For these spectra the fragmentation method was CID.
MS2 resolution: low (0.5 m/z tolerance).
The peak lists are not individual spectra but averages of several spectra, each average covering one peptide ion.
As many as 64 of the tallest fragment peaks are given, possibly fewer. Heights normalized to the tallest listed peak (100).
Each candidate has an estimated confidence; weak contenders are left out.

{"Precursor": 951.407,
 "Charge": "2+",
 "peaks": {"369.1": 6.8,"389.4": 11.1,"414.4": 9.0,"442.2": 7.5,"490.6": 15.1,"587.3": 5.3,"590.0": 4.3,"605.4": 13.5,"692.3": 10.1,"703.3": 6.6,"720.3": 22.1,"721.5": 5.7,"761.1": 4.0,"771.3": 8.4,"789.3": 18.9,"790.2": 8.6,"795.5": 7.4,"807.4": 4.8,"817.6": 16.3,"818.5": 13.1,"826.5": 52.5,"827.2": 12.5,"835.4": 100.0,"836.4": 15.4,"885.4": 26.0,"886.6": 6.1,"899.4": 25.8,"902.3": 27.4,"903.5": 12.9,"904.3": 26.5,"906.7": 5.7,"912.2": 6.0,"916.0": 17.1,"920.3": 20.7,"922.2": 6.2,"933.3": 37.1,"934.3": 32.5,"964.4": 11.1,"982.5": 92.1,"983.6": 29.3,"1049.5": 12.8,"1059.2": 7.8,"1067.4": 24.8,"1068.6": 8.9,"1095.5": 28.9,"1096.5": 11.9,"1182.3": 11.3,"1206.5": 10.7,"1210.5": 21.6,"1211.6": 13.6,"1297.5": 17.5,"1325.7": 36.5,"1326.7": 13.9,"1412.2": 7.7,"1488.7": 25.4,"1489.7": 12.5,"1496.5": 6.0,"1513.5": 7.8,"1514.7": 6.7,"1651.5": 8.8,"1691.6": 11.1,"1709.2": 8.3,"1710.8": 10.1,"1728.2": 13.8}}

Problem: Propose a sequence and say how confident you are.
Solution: {"SYYYDDLFDDDTTIR": "99%"}

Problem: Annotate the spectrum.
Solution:
| m/z | ion |
|---|---|
| 389.4 | y3 |
| 605.4 | y5 |
| 720.3 | y6 |
| 835.4 | y7 |
| 982.5 | y8 |
| 1095.5 | y9 |
| 1210.5 | y10 |
| 1325.7 | y11 |
| 1488.7 | y12 |
| 826.5 | y13^2 |
| 692.3 | b5 |
| 807.4 | b6 |
| 920.3 | b7 |
| 1067.4 | b8 |
| 1297.5 | b10 |
| 1513.5 | b12 |
| 587.3 | y5-18 |
| 703.3 | y6-17 |
| 964.4 | y8-18 |
| 789.3 | b6-18 |
| 902.3 | b7-18 |
| 1049.5 | b8-18 |
| 1496.5 | b12-17 |
| 790.2 | b6-18 iso1 |
| 836.4 | y7 iso1 |
| 983.6 | y8 iso1 |
| 1068.6 | b8 iso1 |
| 1096.5 | y9 iso1 |
| 1211.6 | y10 iso1 |
| 1326.7 | y11 iso1 |
| 1489.7 | y12 iso1 |
| 1514.7 | b12 iso1 |

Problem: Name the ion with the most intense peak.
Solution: m/z 835.4 is due to y7, that is, the last 7 residues (DDDTTIR), charge 1+.

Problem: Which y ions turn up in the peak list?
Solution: y3, y5, y6, y7, y8, y9, y10, y11, y12 and y13.

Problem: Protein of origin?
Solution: Cell wall alpha-1,3-glucan synthase ags1 (ags1, Q9USK8), residues 1758 to 1772.